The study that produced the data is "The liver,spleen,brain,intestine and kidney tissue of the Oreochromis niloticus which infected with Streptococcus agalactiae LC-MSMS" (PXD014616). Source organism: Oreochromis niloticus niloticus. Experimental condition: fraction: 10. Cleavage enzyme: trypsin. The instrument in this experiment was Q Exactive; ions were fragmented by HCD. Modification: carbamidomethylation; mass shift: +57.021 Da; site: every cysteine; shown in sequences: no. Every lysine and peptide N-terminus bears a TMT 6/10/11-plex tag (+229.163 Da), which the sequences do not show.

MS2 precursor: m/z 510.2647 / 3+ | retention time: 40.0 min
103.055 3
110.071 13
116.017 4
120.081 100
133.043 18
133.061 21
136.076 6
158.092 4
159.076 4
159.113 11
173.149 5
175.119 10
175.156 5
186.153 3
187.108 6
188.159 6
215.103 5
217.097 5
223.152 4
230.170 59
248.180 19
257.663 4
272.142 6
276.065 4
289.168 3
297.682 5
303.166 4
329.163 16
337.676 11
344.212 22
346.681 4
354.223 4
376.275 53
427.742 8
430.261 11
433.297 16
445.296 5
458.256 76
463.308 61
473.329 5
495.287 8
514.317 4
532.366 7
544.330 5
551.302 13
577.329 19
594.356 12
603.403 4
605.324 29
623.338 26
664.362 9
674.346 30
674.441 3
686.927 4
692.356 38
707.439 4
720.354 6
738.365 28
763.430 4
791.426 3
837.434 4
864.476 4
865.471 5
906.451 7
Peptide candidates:
1. NNFSVDCSK [0.99]
PTMs: only the fixed ones; Theoretical neutral mass: 1527.7757 Da; Explained intensity: 71%; Cleavages seen: 8 of 8; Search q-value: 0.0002; Source protein: Filamin A (flna, I3KN85); Position in protein: 2474-2482; Taxon: Oreochromis niloticus; Residues the ladder does not order: none
Annotated peaks: F immonium 120.081, C(cam) immonium 133.043, SV-CO internal 159.113, SV internal 187.108, VD internal 215.103, y2-H2O(2+) 223.152, cleaved tag 230.170, DC internal 276.065, y3-H2O(2+) 303.166, b1 344.212, y1 376.275, a2 430.261, y2-H2O 445.296, b2 458.256, y2 463.308, a3 577.329, b3 605.324, y3 623.338, a4 664.362, b4-H2O 674.346, b4 692.356, y4-H2O 720.354, y4 738.365, a5 763.430, b5 791.426, y5 837.434, b6 906.451